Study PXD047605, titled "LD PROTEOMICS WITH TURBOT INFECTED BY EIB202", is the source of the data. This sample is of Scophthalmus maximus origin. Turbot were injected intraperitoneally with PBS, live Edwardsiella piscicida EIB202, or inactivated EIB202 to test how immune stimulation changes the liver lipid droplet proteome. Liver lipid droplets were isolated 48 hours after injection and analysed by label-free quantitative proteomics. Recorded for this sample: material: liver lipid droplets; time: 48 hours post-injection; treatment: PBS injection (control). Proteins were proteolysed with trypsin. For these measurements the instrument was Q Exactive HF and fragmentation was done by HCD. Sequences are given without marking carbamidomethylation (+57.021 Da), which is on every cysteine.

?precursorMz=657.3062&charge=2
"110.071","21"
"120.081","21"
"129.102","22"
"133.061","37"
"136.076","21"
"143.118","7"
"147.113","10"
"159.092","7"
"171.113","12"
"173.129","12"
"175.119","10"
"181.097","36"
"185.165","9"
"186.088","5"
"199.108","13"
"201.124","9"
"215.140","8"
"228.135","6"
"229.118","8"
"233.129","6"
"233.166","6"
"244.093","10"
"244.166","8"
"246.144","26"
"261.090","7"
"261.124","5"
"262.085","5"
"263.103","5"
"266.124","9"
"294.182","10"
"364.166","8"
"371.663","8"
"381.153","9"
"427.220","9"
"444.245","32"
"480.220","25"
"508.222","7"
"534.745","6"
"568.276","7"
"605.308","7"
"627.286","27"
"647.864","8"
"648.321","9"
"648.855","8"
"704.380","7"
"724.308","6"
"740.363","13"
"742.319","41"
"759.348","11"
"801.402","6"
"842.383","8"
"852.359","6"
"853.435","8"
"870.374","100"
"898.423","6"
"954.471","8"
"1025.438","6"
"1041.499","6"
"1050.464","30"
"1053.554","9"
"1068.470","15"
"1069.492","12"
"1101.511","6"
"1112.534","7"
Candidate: HQDVFDQPTLN (99%)
Modifications: none | Molecular formula: C57H84N16O20 | Calculated mass: 1312.6048 Da | Observed mass: 1312.598 Da
Peak annotations:
"110.071","21" imm(H)
"120.081","21" imm(F)
"129.102","22" unknown
"133.061","37" y1
"136.076","21" unknown
"143.118","7" unknown
"147.113","10" unknown
"159.092","7" unknown
"171.113","12" int(PT-CO)
"173.129","12" unknown
"175.119","10" unknown
"181.097","36" int(PT-H2O)
"185.165","9" unknown
"186.088","5" unknown
"199.108","13" int(PT)
"201.124","9" unknown
"215.140","8" int(TL)
"228.135","6" y2-H2O
"229.118","8" y2-NH3
"233.129","6" unknown
"233.166","6" unknown
"244.093","10" int(QD)
"244.166","8" unknown
"246.144","26" y2
"261.090","7" unknown
"261.124","5" unknown
"262.085","5" unknown
"263.103","5" int(FD)
"266.124","9" b2
"294.182","10" unknown
"364.166","8" unknown
"371.663","8" b6²⁺
"381.153","9" b3
"427.220","9" y4-NH3
"444.245","32" y4
"480.220","25" b4
"508.222","7" unknown
"534.745","6" b9²⁺
"568.276","7" unknown
"605.308","7" unknown
"627.286","27" b5
"647.864","8" unknown
"648.321","9" unknown
"648.855","8" unknown
"704.380","7" unknown
"724.308","6" b6-H2O
"740.363","13" unknown
"742.319","41" b6
"759.348","11" unknown
"801.402","6" unknown
"842.383","8" a7
"852.359","6" b7-H2O
"853.435","8" unknown
"870.374","100" b7
"898.423","6" unknown
"954.471","8" unknown
"1025.438","6" unknown
"1041.499","6" unknown
"1050.464","30" b9-H2O
"1053.554","9" unknown
"1068.470","15" b9
"1069.492","12" unknown
"1101.511","6" unknown
"1112.534","7" unknown